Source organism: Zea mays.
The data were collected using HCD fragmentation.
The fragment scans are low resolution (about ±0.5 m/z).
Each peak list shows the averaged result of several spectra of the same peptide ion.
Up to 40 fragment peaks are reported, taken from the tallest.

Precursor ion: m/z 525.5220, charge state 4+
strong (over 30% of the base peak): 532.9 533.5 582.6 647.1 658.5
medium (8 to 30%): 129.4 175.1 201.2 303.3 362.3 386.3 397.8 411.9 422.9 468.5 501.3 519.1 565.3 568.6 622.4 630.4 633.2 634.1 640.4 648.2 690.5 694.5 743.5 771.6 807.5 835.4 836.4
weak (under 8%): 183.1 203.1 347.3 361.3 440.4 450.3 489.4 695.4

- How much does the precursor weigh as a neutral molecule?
  Applying (m/z − 1.00728) × 4 yields 2098.059 Da.

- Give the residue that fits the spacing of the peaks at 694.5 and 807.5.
  The residue mass of leucine or isoleucine (L/I) is 113.1, which matches the gap of 113.0.

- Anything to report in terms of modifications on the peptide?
  Reportable modification: yes; oxidation on M15.

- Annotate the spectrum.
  {"175.1": "y1", "303.3": "y3", "362.3": "b6²⁺", "411.9": "b7²⁺", "450.3": "y4", "468.5": "b8²⁺", "532.9": "b9²⁺", "565.3": "y5", "582.6": "b10²⁺", "647.1": "b11²⁺", "694.5": "y6", "695.4": "y6 isotope", "807.5": "y7"}

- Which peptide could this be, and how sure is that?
  RRPNAQVLEVEIEDM[Oxidation]GAR (high, 99%)